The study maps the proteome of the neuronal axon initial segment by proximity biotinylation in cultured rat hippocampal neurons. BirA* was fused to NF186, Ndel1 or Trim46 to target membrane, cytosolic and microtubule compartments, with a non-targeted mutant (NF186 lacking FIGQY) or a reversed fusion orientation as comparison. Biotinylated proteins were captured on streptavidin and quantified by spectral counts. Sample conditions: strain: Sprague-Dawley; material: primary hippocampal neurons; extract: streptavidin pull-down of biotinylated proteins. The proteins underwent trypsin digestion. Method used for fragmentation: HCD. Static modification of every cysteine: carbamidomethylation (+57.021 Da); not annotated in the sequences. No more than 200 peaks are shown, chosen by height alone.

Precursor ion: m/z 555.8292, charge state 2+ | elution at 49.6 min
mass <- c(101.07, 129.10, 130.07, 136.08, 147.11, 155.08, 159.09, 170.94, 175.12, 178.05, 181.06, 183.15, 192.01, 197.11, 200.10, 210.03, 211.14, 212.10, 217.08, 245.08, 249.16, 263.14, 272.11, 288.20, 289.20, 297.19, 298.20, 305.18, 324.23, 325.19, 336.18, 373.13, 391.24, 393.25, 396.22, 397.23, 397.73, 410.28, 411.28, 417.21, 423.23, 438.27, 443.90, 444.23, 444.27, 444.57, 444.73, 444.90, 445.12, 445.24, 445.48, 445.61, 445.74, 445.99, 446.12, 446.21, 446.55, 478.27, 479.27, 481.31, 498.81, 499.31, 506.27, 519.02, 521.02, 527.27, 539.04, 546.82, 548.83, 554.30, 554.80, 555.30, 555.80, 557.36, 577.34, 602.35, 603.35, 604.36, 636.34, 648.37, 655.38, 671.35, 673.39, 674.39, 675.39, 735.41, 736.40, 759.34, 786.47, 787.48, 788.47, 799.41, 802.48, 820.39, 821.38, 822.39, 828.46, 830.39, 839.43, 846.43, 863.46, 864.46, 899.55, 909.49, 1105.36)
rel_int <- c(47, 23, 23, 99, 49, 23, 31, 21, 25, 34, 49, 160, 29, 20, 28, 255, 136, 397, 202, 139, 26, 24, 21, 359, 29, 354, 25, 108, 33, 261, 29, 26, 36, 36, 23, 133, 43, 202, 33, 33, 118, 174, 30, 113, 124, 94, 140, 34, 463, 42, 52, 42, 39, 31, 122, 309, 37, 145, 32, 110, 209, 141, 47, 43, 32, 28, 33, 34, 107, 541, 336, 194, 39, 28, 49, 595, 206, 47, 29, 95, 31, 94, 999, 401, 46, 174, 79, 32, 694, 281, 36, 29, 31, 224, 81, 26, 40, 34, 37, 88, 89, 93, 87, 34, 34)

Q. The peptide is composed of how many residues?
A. 12 amino acid residues.

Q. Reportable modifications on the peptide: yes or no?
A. No, there is none to report.

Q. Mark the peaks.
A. 147.11 (y1 +K) | 305.18 (y3 +SA) | 602.35 (y6 +PTV) | 673.39 (y7 +A) | 786.47 (y8 +L) | 899.55 (y9 +L) | 498.81 (y10++ +P) | 212.10 (b3 +GGP) | 325.19 (b4 +L) | 438.27 (b5 +L) | 129.10 (y1-H2O) | 655.38 (y7-H2O) | 297.19 (a4) | 410.28 (a5) | 546.82 (parent-H2O++) | 324.23 (int. PLL) | 298.20 (a4 iso1) | 411.28 (a5 iso1) | 499.31 (y10++ iso1) | 603.35 (y6 iso1) | 604.36 (y6 iso2) | 674.39 (y7 iso1) | 675.39 (y7 iso2) | 787.48 (y8 iso1) | 788.47 (y8 iso2)

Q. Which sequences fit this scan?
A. {"GGPLLAPTVSAK": "99%"}
Probably co-isolated: DEQSAVSMLK/2 at m/z 554.27, with 245.08 (b2) | 373.13 (b3) | 391.24 (y3) | 478.27 (y4) | 577.34 (y5) | 648.37 (y6) | 735.41 (y7)